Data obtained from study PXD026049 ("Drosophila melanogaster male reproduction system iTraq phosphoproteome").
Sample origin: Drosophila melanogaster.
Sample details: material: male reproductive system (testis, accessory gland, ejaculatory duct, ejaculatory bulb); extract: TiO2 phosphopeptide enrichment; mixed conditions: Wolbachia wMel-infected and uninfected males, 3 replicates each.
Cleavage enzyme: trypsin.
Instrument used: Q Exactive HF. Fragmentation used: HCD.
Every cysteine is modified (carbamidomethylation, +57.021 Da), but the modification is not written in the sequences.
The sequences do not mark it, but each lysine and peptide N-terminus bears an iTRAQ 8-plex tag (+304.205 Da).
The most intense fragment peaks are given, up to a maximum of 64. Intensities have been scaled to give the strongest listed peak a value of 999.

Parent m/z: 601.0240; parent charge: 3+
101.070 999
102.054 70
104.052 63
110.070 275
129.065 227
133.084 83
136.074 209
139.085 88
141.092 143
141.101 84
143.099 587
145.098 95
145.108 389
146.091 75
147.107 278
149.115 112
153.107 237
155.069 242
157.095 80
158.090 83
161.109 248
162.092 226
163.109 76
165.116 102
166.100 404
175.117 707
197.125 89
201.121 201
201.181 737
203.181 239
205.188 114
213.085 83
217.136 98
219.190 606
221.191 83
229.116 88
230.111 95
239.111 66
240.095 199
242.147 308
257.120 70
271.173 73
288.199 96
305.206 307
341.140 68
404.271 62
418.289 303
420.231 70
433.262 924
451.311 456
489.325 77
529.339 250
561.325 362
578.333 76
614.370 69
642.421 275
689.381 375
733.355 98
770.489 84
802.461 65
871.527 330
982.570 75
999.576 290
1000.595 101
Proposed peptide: QQQIQTQLQILR (prob. 0.99)
Modifications: only the fixed ones
Chemical formula: C71[13C]7H137N24[15N]O23
Theoretical neutral mass: 1800.0524 Da
Explained intensity: 37%
Bond coverage: 10 of 11
Protein match: Accessory gland protein Acp36DE (Acp36DE, Q9V3R1)
Protein positions: 255-266
Species: Drosophila melanogaster
Order taken from the database: Q9-I10
Identified fragments:
175.12  y1
288.20  y2
529.34  y4
642.42  y5
770.49  y6
871.53  y7
999.58  y8
433.26  b1
561.33  b2
689.38  b3
802.46  b4
158.09  y1-NH3
271.17  y2-NH3
982.57  y8-NH3
101.07  Imm-Q
305.21  cleaved tag